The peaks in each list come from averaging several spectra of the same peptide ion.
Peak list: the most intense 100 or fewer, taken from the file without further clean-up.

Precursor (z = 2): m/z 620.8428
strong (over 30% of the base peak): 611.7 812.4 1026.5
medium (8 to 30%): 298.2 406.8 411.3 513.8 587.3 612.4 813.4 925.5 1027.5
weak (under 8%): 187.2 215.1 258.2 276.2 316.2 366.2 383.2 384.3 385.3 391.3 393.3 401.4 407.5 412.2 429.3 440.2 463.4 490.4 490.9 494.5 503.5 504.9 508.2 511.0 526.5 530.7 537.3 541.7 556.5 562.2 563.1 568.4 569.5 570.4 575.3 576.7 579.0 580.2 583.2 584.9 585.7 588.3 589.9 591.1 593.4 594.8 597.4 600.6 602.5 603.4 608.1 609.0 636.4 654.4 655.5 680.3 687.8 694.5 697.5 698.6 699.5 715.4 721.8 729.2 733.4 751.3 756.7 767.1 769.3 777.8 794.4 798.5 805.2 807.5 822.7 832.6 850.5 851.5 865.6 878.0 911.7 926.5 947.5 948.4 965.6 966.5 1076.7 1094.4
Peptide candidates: {"TITLPQPVDEK": "99%"}
Calculated mass: 1239.6711 Da | Intensity explained: 78% | Backbone bonds with an ion: 7 of 10 | Source protein: Heat shock protein homolog C338.06c (SPCC338.06c, O74984) | Location: 99-109
Peak annotations:
| m/z | ion |
|---|---|
| 187.2 | a2 |
| 215.1 | b2 |
| 276.2 | y2 |
| 298.2 | b3-H2O |
| 316.2 | b3 |
| 391.3 | y3 |
| 401.4 | a4 |
| 406.8 | y7(2+) |
| 411.3 | b4-H2O |
| 412.2 | b4-H2O isotope |
| 429.3 | b4 |
| 490.4 | y4 |
| 513.8 | y9(2+) |
| 587.3 | y5 |
| 588.3 | y5 isotope |
| 611.7 | p-H2O(2+) |
| 636.4 | b6-H2O |
| 654.4 | b6 |
| 655.5 | b6 isotope |
| 812.4 | y7 |
| 813.4 | y7 isotope |
| 850.5 | b8 |
| 851.5 | b8 isotope |
| 925.5 | y8 |
| 926.5 | y8 isotope |
| 947.5 | b9-H2O |
| 948.4 | b9-H2O isotope |
| 965.6 | b9 |
| 966.5 | b9 isotope |
| 1026.5 | y9 |
| 1027.5 | y9 isotope |

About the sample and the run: Sample: Schizosaccharomyces pombe. MS/MS fragmentation: CID. Expect fragment mass errors of up to 0.5 m/z.